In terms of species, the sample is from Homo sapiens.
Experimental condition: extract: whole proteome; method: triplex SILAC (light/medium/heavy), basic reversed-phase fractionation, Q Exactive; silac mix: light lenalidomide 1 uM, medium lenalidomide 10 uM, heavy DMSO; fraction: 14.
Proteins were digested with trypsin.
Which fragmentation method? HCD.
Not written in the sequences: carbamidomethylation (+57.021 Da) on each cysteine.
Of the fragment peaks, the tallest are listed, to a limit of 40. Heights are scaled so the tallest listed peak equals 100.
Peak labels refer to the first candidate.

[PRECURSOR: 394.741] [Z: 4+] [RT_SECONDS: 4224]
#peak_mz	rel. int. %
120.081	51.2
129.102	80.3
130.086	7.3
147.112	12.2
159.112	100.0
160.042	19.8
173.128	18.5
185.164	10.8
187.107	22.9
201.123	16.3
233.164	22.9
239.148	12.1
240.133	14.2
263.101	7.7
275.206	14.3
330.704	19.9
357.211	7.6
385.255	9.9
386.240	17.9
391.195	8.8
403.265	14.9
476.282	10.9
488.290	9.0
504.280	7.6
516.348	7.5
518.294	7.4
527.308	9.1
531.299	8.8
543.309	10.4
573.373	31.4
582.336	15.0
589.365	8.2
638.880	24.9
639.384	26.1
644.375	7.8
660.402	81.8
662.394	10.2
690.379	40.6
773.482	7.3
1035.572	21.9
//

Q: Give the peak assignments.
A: {"120.081": "F immonium", "129.102": "y(1)-H2O+", "130.086": "y(1)-NH3+", "147.112": "y(1)+", "159.112": "internal SV-CO", "173.128": "a(2)+", "187.107": "internal SV", "201.123": "b(2)+", "263.101": "internal DF", "275.206": "y(2)+", "330.704": "y(6)++", "357.211": "internal LKD", "385.255": "y(3)-H2O+", "386.240": "y(3)-NH3+", "391.195": "internal KDF", "403.265": "y(3)+", "488.290": "y(13)+++", "504.280": "internal LKDF", "516.348": "y(4)+", "518.294": "y(9)++", "573.373": "y(5)+", "582.336": "y(10)++", "638.880": "y(11)++", "639.384": "y(11)++ iso1", "660.402": "y(6)+", "773.482": "y(7)+", "1035.572": "y(9)+"}

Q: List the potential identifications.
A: LSVLKDFLSGIQKK 99%

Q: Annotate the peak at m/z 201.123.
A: Ion b(2)+ is the peak at m/z 201.123: the first 2 residues (LS), charge 1+.

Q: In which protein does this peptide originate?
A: Phosphatidylinositol 3,4,5-trisphosphate 5-phosphatase 2 (INPPL1, O15357), residues 268 to 281.

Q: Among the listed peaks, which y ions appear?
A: y1, y2, y3, y4, y5, y6, y7, y9, y10, y11 and y13.